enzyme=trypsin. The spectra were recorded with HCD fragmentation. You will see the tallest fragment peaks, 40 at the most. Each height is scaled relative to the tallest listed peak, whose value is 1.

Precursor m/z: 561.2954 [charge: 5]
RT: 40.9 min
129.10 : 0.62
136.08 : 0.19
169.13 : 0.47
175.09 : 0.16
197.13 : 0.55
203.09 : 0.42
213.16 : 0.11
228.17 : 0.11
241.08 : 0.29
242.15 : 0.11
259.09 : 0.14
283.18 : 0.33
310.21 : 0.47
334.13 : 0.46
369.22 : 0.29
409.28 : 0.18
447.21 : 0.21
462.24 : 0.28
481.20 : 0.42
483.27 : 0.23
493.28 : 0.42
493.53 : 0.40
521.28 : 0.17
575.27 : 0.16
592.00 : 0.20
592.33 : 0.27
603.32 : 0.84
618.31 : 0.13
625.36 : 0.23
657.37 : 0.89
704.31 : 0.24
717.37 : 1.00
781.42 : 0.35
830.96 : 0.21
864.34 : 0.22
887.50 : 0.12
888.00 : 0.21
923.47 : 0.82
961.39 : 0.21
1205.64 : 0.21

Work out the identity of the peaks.
y3 = 369.22; y4 = 483.27; y8 = 923.47; y8^2 = 462.24; y11 = 1205.64; y11^2 = 603.32; y13^2 = 717.37; y14^2 = 781.42; y14^3 = 521.28; y15^2 = 830.96; y16^2 = 887.50; y16^3 = 592.00; y18^3 = 657.37; b2 = 203.09; b3 = 334.13; b4 = 447.21; b5 = 575.27; b6 = 704.31; a2 = 175.09; int. PV-CO = 169.13; int. PV = 197.13; int. VI = 213.16; int. VK = 228.17; int. EE-H2O = 241.08; int. LQ = 242.15; int. EE = 259.09; int. PGK = 283.18; int. PVI = 310.21; int. PVIV = 409.28; y16^3 isotope = 592.33; y16^2 isotope = 888.00

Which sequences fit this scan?
MAMLQEEPVIVKPMPGKPNTQNPPR
Estimated probability: 99%

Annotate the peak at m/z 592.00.
The peak at m/z 592.00 is assigned to y16^3, which represents the last 16 residues (IVKPMPGKPNTQNPPR), charge 3+.

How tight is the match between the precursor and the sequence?
Computed m/z 561.2951, giving +0.6 ppm error.

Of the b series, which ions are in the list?
b2, b3, b4, b5 and b6.

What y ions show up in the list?
y3, y4, y8, y11, y13, y14, y15, y16 and y18.